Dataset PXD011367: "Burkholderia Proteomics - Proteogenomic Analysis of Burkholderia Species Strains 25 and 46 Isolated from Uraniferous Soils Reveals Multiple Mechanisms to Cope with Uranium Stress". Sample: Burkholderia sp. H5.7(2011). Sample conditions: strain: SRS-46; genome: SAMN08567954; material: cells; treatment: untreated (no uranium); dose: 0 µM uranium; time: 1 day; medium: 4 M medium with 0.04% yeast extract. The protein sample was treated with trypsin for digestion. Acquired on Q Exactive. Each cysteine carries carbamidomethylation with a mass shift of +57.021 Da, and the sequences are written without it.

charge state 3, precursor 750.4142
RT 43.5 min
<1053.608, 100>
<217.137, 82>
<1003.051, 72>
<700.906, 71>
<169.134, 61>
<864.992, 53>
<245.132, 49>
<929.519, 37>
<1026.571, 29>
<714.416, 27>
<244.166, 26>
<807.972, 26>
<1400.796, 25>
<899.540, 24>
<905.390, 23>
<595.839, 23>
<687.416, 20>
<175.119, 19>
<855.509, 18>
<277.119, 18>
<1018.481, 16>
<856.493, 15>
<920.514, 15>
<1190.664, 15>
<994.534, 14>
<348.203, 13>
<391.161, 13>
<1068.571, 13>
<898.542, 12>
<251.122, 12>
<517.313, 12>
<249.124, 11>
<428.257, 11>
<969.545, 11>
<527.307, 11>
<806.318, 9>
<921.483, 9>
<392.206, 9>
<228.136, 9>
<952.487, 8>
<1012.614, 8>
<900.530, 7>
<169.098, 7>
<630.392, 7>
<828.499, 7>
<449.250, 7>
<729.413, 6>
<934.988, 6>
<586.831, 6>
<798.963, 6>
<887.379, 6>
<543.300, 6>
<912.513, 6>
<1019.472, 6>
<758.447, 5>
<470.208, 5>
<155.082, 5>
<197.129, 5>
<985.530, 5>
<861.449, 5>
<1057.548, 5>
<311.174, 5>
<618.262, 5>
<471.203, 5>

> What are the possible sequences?
IMFENLTPLHPNKPLSLER
Probability correct: 99%

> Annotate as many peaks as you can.
  175.12 y_1
  217.14 a_2
  228.14 int. NL
  245.13 b_2
  249.12 int. FE-CO
  277.12 int. FE
  348.20 int. PLH
  391.16 int. FEN
  392.21 b_3
  449.25 int. TPLH
  527.31 y_9(2+)
  586.83 y_10-H2O(2+)
  595.84 y_10(2+)
  618.26 b_5-NH3
  700.91 y_12(2+)
  714.42 y_6
  798.96 y_14-H2O(2+)
  807.97 y_14(2+)
  864.99 y_15(2+)
  920.51 y_16-H2O(2+)
  929.52 y_16(2+)
  994.53 y_17-NH3(2+)
  1003.05 y_17(2+)
  1053.61 y_9
  1068.57 y_18(2+)
  1190.66 y_10
  1400.80 y_12

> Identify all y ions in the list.
y1, y6, y9, y10, y12, y14, y15, y16, y17 and y18.

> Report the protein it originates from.
Transcription termination factor Rho (rho, A0A081V4G5, Burkholderia cepacia), residues 131 to 149; it is shared, with other genes numbering 1.

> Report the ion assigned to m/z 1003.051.
m/z 1003.051 is identified as y_17(2+), representing the last 17 residues (FENLTPLHPNKPLSLER), charge 2+.

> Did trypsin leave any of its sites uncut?
It has none.